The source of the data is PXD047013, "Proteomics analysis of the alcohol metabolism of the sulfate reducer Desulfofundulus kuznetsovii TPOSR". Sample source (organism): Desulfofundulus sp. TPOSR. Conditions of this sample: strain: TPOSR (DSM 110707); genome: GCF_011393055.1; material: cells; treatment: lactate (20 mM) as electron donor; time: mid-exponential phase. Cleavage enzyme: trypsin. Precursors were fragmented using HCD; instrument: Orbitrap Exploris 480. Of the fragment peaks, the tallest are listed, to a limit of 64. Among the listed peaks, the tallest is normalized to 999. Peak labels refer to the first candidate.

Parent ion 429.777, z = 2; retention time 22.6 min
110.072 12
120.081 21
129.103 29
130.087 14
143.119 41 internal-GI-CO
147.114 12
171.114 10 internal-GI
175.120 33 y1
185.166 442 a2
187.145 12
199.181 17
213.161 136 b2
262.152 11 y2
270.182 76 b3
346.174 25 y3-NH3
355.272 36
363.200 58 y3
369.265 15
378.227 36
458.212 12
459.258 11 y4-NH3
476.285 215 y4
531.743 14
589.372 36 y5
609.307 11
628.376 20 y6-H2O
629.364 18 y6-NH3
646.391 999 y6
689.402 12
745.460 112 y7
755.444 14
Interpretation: LVGIITSR
How sure: confident, 99%
Molecular formula: C38H71N11O11
Matched intensity: 89%
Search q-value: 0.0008
Precursor neutral mass: 857.539 Da